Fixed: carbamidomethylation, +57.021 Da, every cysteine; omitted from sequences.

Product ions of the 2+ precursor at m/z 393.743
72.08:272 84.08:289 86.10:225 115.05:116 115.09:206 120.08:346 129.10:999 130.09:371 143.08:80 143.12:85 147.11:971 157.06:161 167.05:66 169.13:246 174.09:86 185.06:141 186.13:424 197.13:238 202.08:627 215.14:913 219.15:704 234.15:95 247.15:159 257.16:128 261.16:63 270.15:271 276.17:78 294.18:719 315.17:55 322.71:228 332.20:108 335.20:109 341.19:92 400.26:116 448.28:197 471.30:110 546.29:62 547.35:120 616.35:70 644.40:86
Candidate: AAPVLTSK
P(correct): 0.99
Mods: none; Theoretical neutral mass: 785.4647 Da; Share of listed intensity explained: 41%; From protein: Arginine biosynthesis bifunctional protein ArgJ, mitochondrial (ARG7, Q04728); Measured neutral mass: 785.471 Da; Order taken from the database: none
Fragment matches:
72.08 272 V immonium
84.08 289 K-NH3 immonium
86.10 225 L/I immonium
115.05 116 ?
115.09 206 a2
120.08 346 ?
129.10 999 y1-H2O
130.09 371 y1-NH3
143.08 80 b2
143.12 85 ?
147.11 971 y1
157.06 161 ?
167.05 66 ?
169.13 246 ?
174.09 86 ?
185.06 141 ?
186.13 424 ?
197.13 238 ?
202.08 627 ?
215.14 913 ?
219.15 704 ?
234.15 95 y2
247.15 159 ?
257.16 128 ?
261.16 63 ?
270.15 271 ?
276.17 78 ?
294.18 719 ?
315.17 55 ?
322.71 228 y6^2+
332.20 108 ?
335.20 109 y3
341.19 92 ?
400.26 116 ?
448.28 197 y4
471.30 110 ?
546.29 62 ?
547.35 120 y5
616.35 70 ?
644.40 86 y6

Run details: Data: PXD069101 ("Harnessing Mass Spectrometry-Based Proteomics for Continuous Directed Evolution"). Source species: Saccharomyces cerevisiae. Yeast OrthoRep populations carrying the Arabidopsis methionine synthases AtMS1 or AtMS2 were continuously evolved under rising selenomethionine in methionine-free medium. Label-free untargeted proteomics compared evolved with unevolved (starter) populations of each enzyme to assess target enzyme abundance and host methionine metabolic adaptation. Recorded for this sample: method: nano C18 LC, Orbitrap Fusion DDA, label-free. Proteins were proteolysed with trypsin. Fragmentation technique: HCD.